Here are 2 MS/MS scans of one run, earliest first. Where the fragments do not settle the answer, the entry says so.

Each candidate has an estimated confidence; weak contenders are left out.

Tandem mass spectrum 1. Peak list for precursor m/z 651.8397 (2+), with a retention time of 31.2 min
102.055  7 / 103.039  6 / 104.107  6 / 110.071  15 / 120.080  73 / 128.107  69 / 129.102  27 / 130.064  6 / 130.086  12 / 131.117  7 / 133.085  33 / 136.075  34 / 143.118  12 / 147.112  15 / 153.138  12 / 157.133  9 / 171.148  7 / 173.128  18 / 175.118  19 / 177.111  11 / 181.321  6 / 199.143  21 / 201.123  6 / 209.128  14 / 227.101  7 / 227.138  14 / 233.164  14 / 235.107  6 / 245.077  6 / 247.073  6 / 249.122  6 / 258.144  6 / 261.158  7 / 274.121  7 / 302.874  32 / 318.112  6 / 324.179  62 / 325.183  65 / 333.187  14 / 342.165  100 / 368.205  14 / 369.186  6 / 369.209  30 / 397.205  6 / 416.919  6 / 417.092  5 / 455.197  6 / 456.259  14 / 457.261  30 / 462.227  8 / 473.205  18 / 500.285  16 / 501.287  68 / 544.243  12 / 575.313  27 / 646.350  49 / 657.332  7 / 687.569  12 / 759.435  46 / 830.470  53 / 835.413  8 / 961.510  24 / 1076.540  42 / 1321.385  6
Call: [+42.0106]-LADMALALESAR - likely, 80%
Marked peaks:
102.055  7 <immonium E> / 103.039  6 <unknown> / 104.107  6 <unknown> / 110.071  15 <unknown> / 120.080  73 <unknown> / 128.107  69 <a1> / 129.102  27 <unknown> / 130.064  6 <unknown> / 130.086  12 <unknown> / 131.117  7 <unknown> / 133.085  33 <unknown> / 136.075  34 <unknown> / 143.118  12 <unknown> / 147.112  15 <unknown> / 153.138  12 <unknown> / 157.133  9 <unknown> / 171.148  7 <unknown> / 173.128  18 <unknown> / 175.118  19 <y1> / 177.111  11 <unknown> / 181.321  6 <unknown> / 199.143  21 <a2> / 201.123  6 <unknown> / 209.128  14 <b2-H2O> / 227.101  7 <unknown> / 227.138  14 <b2> / 233.164  14 <unknown> / 235.107  6 <unknown> / 245.077  6 <unknown> / 247.073  6 <DM internal> / 249.122  6 <unknown> / 258.144  6 <unknown> / 261.158  7 <unknown> / 274.121  7 <unknown> / 302.874  32 <unknown> / 318.112  6 <ADM internal> / 324.179  62 <unknown> / 325.183  65 <unknown> / 333.187  14 <y3> / 342.165  100 <b3> / 368.205  14 <unknown> / 369.186  6 <unknown> / 369.209  30 <unknown> / 397.205  6 <unknown> / 416.919  6 <unknown> / 417.092  5 <unknown> / 455.197  6 <b4-H2O> / 456.259  14 <unknown> / 457.261  30 <unknown> / 462.227  8 <y4> / 473.205  18 <b4> / 500.285  16 <unknown> / 501.287  68 <unknown> / 544.243  12 <b5> / 575.313  27 <y5> / 646.350  49 <y6> / 657.332  7 <b6> / 687.569  12 <unknown> / 759.435  46 <y7> / 830.470  53 <y8> / 835.413  8 <unknown> / 961.510  24 <y9> / 1076.540  42 <y10> / 1321.385  6 <unknown>

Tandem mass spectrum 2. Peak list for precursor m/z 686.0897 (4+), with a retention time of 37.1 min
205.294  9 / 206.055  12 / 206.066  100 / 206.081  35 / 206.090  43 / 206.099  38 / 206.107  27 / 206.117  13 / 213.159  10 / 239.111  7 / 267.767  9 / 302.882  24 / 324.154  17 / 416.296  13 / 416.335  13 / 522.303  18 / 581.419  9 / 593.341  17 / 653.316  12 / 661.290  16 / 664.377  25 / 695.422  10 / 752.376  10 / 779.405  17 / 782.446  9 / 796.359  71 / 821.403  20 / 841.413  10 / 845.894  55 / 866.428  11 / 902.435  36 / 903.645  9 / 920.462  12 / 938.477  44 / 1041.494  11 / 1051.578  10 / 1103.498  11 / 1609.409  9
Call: unknown

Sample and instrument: In terms of species, the sample is from Mus musculus. Sample details: genotype: wild type; treatment: anti-MCCA antibody pull-down. Enzymatic digestion was performed using trypsin. Precursors were fragmented using HCD; instrument: Q Exactive.